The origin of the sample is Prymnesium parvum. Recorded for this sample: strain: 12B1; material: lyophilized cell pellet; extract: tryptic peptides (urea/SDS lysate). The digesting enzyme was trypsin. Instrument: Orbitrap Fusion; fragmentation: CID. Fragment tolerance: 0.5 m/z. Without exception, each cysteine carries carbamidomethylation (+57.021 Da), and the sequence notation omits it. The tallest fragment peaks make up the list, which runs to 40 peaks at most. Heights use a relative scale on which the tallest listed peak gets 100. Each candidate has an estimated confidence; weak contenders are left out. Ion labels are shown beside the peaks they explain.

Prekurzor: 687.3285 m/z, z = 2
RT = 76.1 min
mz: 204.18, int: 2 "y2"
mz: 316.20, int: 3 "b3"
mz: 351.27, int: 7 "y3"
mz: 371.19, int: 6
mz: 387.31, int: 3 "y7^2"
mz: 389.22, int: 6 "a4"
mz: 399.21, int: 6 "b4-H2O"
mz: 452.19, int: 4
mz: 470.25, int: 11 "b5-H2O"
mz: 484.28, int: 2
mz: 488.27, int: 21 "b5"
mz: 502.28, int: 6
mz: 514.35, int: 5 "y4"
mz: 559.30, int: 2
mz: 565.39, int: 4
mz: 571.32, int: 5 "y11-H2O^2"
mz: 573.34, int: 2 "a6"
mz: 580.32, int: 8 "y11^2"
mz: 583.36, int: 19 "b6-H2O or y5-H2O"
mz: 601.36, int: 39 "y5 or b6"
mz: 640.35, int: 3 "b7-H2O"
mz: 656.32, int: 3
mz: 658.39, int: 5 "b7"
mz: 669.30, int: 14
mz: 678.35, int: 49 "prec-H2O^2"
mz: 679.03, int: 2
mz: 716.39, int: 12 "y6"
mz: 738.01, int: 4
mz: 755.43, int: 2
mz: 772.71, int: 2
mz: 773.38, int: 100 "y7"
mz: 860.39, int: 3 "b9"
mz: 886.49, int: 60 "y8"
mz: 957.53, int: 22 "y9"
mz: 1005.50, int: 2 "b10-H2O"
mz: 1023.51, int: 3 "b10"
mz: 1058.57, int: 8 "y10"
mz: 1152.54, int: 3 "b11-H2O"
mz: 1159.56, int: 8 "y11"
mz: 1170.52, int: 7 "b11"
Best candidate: VDTTAIGDSYFGK, probability 99%
Modified residues: none; Elemental formula: C61H92N14O22; Calculated mass: 1372.6511 Da; Mass error: -6.3 ppm; Explained intensity: 89%; Backbone bonds with an ion: 9 of 12; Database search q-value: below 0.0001; From protein: 60S ribosomal protein L6 (AB1Y20_004774, A0AB34IYI1); Position in protein: 111-123; Species: Prymnesium parvum; Residues the ladder does not order: V1-D2, D8-S9, G12-K13